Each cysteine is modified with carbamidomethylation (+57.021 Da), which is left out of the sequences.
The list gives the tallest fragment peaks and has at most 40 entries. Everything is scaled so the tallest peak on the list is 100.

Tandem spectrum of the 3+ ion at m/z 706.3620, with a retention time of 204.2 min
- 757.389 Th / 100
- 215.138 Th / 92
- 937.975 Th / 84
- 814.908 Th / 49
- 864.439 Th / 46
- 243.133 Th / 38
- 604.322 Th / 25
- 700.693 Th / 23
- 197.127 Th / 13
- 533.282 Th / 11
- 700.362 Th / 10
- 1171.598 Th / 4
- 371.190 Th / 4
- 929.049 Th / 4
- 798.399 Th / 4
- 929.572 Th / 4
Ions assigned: 215.138 -> a2, 243.133 -> b2, 371.190 -> y6++, 533.282 -> y4, 604.322 -> y5, 700.362 -> precursor-H2O+++, 700.693 -> precursor-NH3+++, 757.389 -> b12++, 798.399 -> y7, 814.908 -> y13++, 864.439 -> y14++, 937.975 -> y15++, 1171.598 -> y10
Top candidate: ELFVDWRPYLGHAWTAR
ID confidence: 0.99
Mass error: -0.1 ppm; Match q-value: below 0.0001; Protein: 2-oxoglutarate dehydrogenase E1 component (sucA, Q88FA9)

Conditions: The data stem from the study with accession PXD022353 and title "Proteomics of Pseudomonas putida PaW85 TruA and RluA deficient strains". In terms of species, the sample is from Pseudomonas putida KT2440. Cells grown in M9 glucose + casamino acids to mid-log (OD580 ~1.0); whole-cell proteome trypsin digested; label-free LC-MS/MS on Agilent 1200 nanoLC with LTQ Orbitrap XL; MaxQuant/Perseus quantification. Sample details: strain: PaW85 (KT2440 isogenic); material: whole cells; genotype: truA deletion; medium: M9 glucose + casamino acids; time: mid-log phase. Digest: trypsin. Measurements were performed with LTQ Orbitrap XL as the instrument.